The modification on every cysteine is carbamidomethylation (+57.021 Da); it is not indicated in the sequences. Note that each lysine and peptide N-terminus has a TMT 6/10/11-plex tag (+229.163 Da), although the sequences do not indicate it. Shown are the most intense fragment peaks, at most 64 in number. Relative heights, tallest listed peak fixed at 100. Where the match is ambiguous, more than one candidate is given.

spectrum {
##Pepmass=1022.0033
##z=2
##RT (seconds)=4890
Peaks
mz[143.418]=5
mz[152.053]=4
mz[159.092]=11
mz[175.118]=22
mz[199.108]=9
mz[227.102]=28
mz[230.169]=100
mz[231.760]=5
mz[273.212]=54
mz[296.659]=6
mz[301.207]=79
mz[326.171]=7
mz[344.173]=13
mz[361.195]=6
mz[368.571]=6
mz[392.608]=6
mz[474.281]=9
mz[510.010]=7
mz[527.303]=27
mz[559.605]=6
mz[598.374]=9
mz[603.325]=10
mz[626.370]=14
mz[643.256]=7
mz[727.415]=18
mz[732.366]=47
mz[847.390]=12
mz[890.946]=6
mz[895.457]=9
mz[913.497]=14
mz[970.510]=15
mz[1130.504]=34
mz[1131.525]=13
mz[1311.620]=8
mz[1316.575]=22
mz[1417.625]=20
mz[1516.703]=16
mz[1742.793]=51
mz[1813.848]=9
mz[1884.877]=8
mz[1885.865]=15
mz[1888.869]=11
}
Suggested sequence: APEVTWGPEDEELWR (99%)
Modified residues: only the fixed ones
Formula: C90[13C]4H136N21[15N]O29
Calculated monoisotopic mass: 2041.9948 Da
Intensity explained: 84%
From protein: Sterol regulatory element-binding protein cleavage-activating protein (Scap, Q6GQT6)
Position in protein: 612-626
Protein's organism: Mus musculus
Neutral mass: 2041.992 Da
Order taken from the database: P2-E3, P8-E9
Assignments:
175.118: y1 +R
361.195: y2 +W
474.281: y3 +L
603.325: y4 +E
732.366: y5 +E
847.390: y6 +D
1130.504: y9 +GPE
1316.575: y10 +W
1417.625: y11 +T
1516.703: y12 +V
1742.793: y14 +PE
301.207: b1 +A
527.303: b3 +PE
626.370: b4 +V
727.415: b5 +T
913.497: b6 +W
970.510: b7 +G
1311.620: b10 +PED
344.173: y2-17
273.212: a1
598.374: a4
199.108: internal PE-28
227.102: internal PE
326.171: internal PEV
159.092: imm. W
230.169: intact tag

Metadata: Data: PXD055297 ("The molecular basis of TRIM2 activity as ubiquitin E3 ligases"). The study covers Homo sapiens and Mus musculus. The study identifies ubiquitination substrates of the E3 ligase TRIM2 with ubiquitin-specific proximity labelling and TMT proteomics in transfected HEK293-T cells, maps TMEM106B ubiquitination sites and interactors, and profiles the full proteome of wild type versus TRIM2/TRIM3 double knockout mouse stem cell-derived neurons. Sample details: method: TMT isobaric labelling, high pH reversed-phase fractionation, nanoLC-MS/MS DDA; fraction: fraction 7. The digesting enzyme was trypsin. MS/MS fragmentation: HCD.